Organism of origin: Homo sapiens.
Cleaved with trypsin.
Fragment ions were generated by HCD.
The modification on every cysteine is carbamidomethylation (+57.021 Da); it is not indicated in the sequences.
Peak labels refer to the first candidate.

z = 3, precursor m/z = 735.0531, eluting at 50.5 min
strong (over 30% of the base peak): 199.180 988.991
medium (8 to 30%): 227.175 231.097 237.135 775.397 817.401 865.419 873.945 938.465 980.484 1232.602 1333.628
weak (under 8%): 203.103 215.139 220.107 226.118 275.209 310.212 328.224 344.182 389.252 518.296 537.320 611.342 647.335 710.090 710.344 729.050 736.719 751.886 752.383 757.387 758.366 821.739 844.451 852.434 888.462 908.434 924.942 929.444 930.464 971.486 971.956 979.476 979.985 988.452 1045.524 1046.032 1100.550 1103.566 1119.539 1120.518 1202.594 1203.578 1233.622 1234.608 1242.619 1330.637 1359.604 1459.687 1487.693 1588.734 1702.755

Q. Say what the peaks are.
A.
199.18  a2
203.10  TE-CO internal
215.14  IT internal
227.18  b2
231.10  TE internal
275.21  y2
310.21  b3-H2O
328.22  b3
344.18  ITE internal
389.25  y3
518.30  y4
647.34  y5
729.05  precursor-H2O+++
751.89  y12++
752.38  y12++ iso1
757.39  y6-H2O
758.37  y6-NH3
775.40  y6
817.40  y13++
865.42  y14-NH3++
873.95  y14++
938.47  y15++
979.99  y16-H2O++
980.48  y16-NH3++
988.99  y16++
1045.52  y17++
1046.03  y17++ iso1
1103.57  y9

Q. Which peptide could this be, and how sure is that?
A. LITELMNERNTLQEENKK
Conf.: firm, 99%

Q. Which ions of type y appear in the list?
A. y2, y3, y4, y5, y6, y9, y12, y13, y14, y15, y16 and y17.

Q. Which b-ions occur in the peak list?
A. b2 and b3.

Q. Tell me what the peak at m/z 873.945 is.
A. The annotation at m/z 873.945 is y14++, which stands for the last 14 residues (LMNERNTLQEENKK), charge 2+.